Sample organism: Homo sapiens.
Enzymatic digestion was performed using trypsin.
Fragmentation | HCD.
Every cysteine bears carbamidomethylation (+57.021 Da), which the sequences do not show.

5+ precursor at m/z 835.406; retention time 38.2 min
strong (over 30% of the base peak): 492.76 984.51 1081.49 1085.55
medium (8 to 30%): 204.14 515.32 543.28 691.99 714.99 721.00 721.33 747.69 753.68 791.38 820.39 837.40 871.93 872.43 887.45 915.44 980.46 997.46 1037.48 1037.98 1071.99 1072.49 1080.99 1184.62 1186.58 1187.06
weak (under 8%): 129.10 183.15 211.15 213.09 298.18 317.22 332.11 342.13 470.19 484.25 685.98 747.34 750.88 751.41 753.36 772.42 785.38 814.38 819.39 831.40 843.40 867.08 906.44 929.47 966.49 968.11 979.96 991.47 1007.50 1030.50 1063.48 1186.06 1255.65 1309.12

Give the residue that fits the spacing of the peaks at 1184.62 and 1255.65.
The gap equals 71.03 and corresponds to alanine (A), which has a residue mass of 71.04.

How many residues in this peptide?
Length: 39 residues.

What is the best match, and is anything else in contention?
KKHEEVSQFKEEGDASEDSPLSSASSQAVTPDEQPTLGK (99%)

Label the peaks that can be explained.
129.10 [b2(2+)], 183.15 [int. PL-CO], 204.14 [y2], 211.15 [int. PL], 213.09 [int. PD], 298.18 [int. SPL], 317.22 [y3], 332.11 [int. SED], 342.13 [int. PDE], 470.19 [int. PDEQ], 484.25 [y9-NH3(2+)], 492.76 [y9(2+)], 515.32 [y5], 543.28 [y10(2+)], 691.99 [b18(3+)], 721.00 [b19(3+)], 721.33 [b19(3+)+i], 751.41 [b6], 753.36 [b20(3+)], 772.42 [y7], 871.93 [b15(2+)], 872.43 [b15(2+)+i], 887.45 [y8], 906.44 [b16-H2O(2+)], 915.44 [b16(2+)], 966.49 [b8], 979.96 [b17(2+)], 980.46 [b17(2+)+i], 984.51 [y9], 1037.48 [b18(2+)], 1037.98 [b18(2+)+i], 1071.99 [b19-H2O(2+)], 1072.49 [b19-NH3(2+)], 1080.99 [b19(2+)], 1081.49 [b19(2+)+i], 1085.55 [y10], 1184.62 [y11], 1186.06 [b21(2+)], 1255.65 [y12], 1309.12 [y26(2+)]

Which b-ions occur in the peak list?
b2, b6, b8, b15, b16, b17, b18, b19, b20 and b21.

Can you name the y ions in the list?
y2, y3, y5, y7, y8, y9, y10, y11, y12 and y26.

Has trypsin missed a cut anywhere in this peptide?
3 left uncut: after K1, K2 and K10.

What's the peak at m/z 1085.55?
Ion y10 is the peak at m/z 1085.55: the last 10 residues (TPDEQPTLGK), charge 1+.